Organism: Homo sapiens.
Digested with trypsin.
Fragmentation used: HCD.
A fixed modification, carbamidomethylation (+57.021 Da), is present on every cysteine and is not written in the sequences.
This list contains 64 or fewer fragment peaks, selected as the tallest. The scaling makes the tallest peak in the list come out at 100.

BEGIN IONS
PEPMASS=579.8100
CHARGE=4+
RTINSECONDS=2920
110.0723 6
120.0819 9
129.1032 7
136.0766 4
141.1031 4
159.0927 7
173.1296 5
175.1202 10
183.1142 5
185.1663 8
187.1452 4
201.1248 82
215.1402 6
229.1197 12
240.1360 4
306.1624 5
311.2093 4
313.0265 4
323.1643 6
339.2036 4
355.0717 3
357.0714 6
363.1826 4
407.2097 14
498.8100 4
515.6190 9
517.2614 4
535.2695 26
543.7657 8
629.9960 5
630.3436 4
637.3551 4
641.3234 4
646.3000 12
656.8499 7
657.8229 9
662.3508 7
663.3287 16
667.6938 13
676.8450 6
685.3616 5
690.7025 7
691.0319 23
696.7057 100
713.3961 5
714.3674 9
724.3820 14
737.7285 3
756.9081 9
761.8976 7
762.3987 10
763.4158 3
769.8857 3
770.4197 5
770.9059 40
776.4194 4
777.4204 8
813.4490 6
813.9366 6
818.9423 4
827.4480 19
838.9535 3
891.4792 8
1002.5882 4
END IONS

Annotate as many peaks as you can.
175.1202 y1; 306.1624 y2; 407.2097 y3; 535.2695 y4; 663.3287 y5; 776.4194 y6; 1002.5882 y8; 637.3551 y10(2+); 515.6190 y12(3+); 629.9960 y15(3+); 667.6938 y16(3+); 696.7057 y17(3+); 229.1197 b2; 657.8229 b11(2+); 714.3674 b12(2+); 770.9059 b13(2+); 827.4480 b14(2+); 891.4792 b15(2+); 517.2614 y4-18; 646.3000 y5-17; 323.1643 y5-18(2+); 761.8976 b13-18(2+); 762.3987 b13-17(2+); 818.9423 b14-17(2+); 201.1248 a2

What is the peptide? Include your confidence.
DLSLEVDRDRDLLIQQTMR (confidence 0.99)

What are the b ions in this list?
b2, b11, b12, b13, b14 and b15.